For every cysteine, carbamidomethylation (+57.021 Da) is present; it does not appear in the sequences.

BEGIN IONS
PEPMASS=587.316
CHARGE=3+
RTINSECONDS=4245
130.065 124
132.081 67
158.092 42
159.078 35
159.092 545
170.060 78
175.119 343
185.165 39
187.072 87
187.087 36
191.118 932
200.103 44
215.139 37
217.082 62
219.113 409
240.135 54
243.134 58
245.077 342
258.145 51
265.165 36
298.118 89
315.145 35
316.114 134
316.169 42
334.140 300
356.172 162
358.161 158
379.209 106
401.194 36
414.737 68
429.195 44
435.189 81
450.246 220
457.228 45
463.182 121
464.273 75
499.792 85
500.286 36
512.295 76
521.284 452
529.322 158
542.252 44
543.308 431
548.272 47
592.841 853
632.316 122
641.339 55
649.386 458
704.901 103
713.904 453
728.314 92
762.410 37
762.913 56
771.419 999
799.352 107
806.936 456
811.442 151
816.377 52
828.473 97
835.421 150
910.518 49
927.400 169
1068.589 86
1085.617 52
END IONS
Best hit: FADEIVSAVGIEPTRR
How sure: 0.99
Other contenders: -
Matched intensity: 74%
Bonds covered: 11 of 15
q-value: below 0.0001
Source protein: Small ribosomal subunit protein uS13 (rpsM, A1B050)
Organism: Paracoccus denitrificans
Order taken from the database: G10-E12, P13-R15
Assignments: y(1)+ = 175.119; y(4)+ = 529.322; y(4)++ = 265.165; y(7)+ = 828.473; y(7)++ = 414.737; y(8)++ = 464.273; y(9)++ = 499.792; y(10)+ = 1085.617; y(10)++ = 543.308; y(11)++ = 592.841; y(12)++ = 649.386; y(13)++ = 713.904; y(14)++ = 771.419; y(15)++ = 806.936; b(2)+ = 219.113; b(3)+ = 334.140; b(4)+ = 463.182; y(1)-NH3+ = 158.092; y(4)-NH3+ = 512.295; y(5)-NH3+ = 641.339; y(7)-NH3+ = 811.442; y(8)-NH3+ = 910.518; y(10)-NH3+ = 1068.589; y(13)-H2O++ = 704.901; y(14)-H2O++ = 762.410; y(14)-NH3++ = 762.913; a(2)+ = 191.118; a(4)+ = 435.189; internal SA = 159.078; internal AD = 187.072; internal EI-CO = 215.139; internal DE-CO = 217.082; internal VSA-H2O = 240.135; internal EI = 243.134; internal DE = 245.077; internal VSA = 258.145; internal ADE = 316.114; internal DEI = 358.161; internal ADEI = 429.195; internal DEIV = 457.228
Likely co-fragmented peptide: FAHWGEAQWQAAGFR, 3+, precursor 587.95. Ions: b(3)+ = 356.172; y(3)+ = 379.209; y(4)+ = 450.246; y(5)+ = 521.284; b(4)+ = 542.252; b(6)+ = 728.314; b(7)+ = 799.352; y(7)+ = 835.421

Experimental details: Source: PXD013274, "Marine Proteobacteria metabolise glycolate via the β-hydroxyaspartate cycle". Organism: Paracoccus denitrificans PD1222. The sample: strain: PD1222; material: cells; time: mid-exponential phase; extract: SDS lysate, tryptic peptides (SP3). The sample was digested using trypsin. Acquired on Q Exactive.